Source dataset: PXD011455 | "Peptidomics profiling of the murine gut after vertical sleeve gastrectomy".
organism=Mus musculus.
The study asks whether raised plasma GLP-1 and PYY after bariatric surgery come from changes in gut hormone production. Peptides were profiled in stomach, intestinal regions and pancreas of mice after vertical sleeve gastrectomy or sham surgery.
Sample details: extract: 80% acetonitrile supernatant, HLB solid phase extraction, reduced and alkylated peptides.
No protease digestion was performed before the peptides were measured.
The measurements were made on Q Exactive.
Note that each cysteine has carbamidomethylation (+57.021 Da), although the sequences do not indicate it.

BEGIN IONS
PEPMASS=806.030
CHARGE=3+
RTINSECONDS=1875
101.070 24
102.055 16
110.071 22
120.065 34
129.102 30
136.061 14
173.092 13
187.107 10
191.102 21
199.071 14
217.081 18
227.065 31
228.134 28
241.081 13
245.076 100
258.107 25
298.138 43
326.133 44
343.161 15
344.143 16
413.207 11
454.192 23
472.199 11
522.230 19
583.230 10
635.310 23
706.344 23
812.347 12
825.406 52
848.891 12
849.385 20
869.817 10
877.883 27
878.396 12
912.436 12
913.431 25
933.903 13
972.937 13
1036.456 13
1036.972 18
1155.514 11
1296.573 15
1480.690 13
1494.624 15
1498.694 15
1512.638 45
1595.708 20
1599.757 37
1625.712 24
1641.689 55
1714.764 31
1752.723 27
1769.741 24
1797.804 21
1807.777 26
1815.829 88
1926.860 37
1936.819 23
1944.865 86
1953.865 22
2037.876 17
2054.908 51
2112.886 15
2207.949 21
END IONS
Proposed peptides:
1) EDVQETDTSQKDQSPASHEIAT: 0.99
PTMs: none; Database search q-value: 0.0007
Peak assignments:
101.070  Q immonium
102.055  a1
110.071  H immonium
120.065  y1
173.092  y2-H2O
191.102  y2
217.081  a2
227.065  b2-H2O
228.134  internal VQ
245.076  b2
258.107  internal QE
326.133  b3-H2O
343.161  internal DVQ
344.143  b3
413.207  y8^2
454.192  b4-H2O
472.199  b4
522.230  internal PASHE
583.230  b5-H2O
635.310  internal PASHEI
706.344  y13^2
825.406  y8
848.891  y16-H2O^2
849.385  y16-NH3^2
912.436  y9
972.937  y18^2
1036.972  y19^2
1155.514  y11
1480.690  y14-H2O
1498.694  y14
1599.757  y15
1714.764  y16
1797.804  y17-H2O
1815.829  y17
1926.860  y18-H2O
1944.865  y18
2054.908  y19-H2O
2112.886  b19
2207.949  b20-H2O